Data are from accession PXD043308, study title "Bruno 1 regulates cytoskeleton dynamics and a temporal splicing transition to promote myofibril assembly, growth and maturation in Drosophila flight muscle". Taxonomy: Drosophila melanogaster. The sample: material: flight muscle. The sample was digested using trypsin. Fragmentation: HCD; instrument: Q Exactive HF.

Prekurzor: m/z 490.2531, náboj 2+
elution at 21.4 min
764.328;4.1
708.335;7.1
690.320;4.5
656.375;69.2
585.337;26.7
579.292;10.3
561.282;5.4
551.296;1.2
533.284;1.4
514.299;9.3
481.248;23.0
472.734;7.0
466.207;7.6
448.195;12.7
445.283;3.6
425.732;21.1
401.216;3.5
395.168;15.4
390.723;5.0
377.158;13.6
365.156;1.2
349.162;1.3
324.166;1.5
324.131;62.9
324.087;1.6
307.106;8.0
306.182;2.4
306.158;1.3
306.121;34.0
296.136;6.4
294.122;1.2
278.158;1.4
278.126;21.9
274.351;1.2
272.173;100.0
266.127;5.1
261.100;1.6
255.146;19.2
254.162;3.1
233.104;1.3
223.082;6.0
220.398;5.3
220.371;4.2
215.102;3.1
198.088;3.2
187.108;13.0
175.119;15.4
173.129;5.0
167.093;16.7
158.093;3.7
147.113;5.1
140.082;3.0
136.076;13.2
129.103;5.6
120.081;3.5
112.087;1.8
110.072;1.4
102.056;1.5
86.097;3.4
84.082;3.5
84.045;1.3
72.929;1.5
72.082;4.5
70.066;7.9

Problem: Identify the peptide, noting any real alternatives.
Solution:
* [+42.0106]-NHTANKPR (0.90)

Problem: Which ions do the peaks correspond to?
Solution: P immonium = 70.066; K-NH3 immonium = 84.082; H immonium = 110.072; R-NH3 immonium = 112.087; y1-NH3 = 158.093; y1 = 175.119; y2-H2O = 254.162; y2-NH3 = 255.146; a2 = 266.127; y2 = 272.173; b2 = 294.122; b3-H2O = 377.158; b3 = 395.168; b4-H2O = 448.195; b4 = 466.207; prec-H2O++ = 481.248; y5 = 585.337; b6-H2O = 690.320; b6 = 708.335

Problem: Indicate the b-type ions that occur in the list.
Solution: b2, b3, b4 and b6.

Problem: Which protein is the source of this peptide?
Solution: AT13539p (BcDNA:AT13539, Q9VPP7), residues 2 to 9.

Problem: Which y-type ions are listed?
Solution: y1, y2 and y5.